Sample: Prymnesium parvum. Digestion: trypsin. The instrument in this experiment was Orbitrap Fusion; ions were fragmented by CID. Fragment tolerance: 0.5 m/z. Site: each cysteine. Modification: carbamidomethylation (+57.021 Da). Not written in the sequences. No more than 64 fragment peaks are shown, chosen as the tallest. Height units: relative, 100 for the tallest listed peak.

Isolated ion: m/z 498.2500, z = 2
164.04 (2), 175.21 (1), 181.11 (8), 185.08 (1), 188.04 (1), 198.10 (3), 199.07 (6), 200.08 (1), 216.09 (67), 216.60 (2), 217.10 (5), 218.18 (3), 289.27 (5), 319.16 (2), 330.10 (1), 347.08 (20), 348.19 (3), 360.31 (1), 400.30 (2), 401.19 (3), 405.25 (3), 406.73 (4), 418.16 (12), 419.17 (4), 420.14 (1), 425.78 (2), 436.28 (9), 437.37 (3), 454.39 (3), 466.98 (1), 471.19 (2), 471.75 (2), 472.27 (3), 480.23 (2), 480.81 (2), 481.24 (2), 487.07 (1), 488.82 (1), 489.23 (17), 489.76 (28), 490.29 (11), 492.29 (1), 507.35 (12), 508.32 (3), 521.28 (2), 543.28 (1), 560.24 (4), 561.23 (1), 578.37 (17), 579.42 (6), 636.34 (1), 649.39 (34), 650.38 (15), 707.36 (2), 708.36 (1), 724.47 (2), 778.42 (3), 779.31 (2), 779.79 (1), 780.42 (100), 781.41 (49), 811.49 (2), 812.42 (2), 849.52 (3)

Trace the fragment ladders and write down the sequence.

The 2+ precursor at m/z 498.2500 corresponds to a neutral mass of 994.485 Da.

y ladder (C-terminus first), start = water + proton (19.018):
y2 218.18: +199.16 = perhaps A + K/Q (order unknown)
y3 289.27: +71.09 = A
y4 436.28: +147.01 = F
y5 507.35: +71.07 = A
y6 578.37: +71.02 = A
y7 649.39: +71.02 = A
y8 780.42: +131.03 = M
MH+ minus the last y ion: 215.07 = perhaps K/Q + S, or N + T (order unknown)

Take a proton (1.007) as the start and read the b series from the N-terminus:
b2 216.09: +215.08 = perhaps K/Q + S, or N + T (order unknown)
b3 347.08: +130.99 = M
b4 418.16: +71.08 = A
b6 560.24: +142.08 = maybe A + A
b8 778.42: +218.18 = perhaps A + F, or A + M(+15.99), or M + S (order unknown)
b9 849.52: +71.10 = A
Difference between MH+ less water and the last b ion: 127.96 = K/Q

That gives <215.08>MAAAFAA(K/Q); these steps do not settle the rest.

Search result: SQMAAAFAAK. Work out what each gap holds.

215.08 = SQ (calculated 215.091)
Calculated mass 994.491 Da; observed 994.485 Da.

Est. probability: 99%
Explained peaks:
218.18 y2+
289.27 y3+
436.28 y4+
507.35 y5+
578.37 y6+
649.39 y7+
780.42 y8+
216.09 b2+
347.08 b3+
418.16 b4+
560.24 b6+
778.42 b8+
849.52 b9+
198.10 b2-H2O+
199.07 b2-NH3+
401.19 b4-NH3+
471.19 b5-H2O+
472.27 b5-NH3+
437.37 y4+ isotope
508.32 y5+ isotope
561.23 b6+ isotope
579.42 y6+ isotope
650.38 y7+ isotope
781.41 y8+ isotope